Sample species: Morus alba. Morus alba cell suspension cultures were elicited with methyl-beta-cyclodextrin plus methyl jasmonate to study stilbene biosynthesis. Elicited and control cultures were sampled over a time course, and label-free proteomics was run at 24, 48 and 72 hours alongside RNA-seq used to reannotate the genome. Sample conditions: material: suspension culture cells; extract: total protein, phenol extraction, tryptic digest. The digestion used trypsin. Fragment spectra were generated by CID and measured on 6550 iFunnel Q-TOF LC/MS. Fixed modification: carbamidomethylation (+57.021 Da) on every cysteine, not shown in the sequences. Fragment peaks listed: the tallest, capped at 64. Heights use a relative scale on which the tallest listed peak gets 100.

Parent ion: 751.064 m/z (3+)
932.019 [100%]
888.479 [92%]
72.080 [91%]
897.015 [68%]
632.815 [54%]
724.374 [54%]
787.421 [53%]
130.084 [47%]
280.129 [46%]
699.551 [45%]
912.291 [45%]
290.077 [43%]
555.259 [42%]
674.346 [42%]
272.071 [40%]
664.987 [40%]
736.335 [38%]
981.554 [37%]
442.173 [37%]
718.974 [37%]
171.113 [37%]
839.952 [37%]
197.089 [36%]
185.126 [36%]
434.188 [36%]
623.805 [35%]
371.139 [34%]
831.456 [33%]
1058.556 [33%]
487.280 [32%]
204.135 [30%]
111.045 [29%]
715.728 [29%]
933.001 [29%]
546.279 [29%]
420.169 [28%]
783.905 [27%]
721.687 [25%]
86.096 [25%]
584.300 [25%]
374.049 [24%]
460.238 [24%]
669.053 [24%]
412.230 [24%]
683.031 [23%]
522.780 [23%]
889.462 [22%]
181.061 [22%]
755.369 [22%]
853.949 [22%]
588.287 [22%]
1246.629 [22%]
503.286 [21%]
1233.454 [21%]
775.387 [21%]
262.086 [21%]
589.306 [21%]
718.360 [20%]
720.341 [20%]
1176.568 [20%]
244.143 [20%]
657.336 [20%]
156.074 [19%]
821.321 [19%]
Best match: ECVALLLEHGAAVTLQNLDGK
Confidence in the match: very likely
Modifications: only the fixed ones
Molecular formula: C97H163N27O32S
Theoretical neutral mass: 2250.1678 Da
Backbone bonds with an ion: 9 of 20
Source protein: Ankyrin repeat domain-containing protein 2 (L484_013768, W9QLS3)
Order not fixed by the main ion series: E1-C2, A4-L5, L6-A12, N17-D19, G20-K21
Assigned peaks:
mz,ion
932.02,y_18²⁺
888.48,y_8
72.08,imm V
632.82,b_12²⁺
787.42,y_7
130.08,y_1-NH3
290.08,b_2
555.26,b_5-H2O
674.35,y_6
272.07,b_2-H2O
981.55,y_19²⁺
442.17,b_4-H2O
171.11,VA internal
839.95,y_16²⁺
185.13,AL internal
623.81,b_12-H2O²⁺
371.14,b_3-H2O
831.46,y_16-NH3²⁺
204.14,y_2
546.28,y_5
86.10,imm L/I
588.29,b_11-H2O²⁺
1246.63,b_12-H2O
262.09,a_2
718.36,y_14-NH3²⁺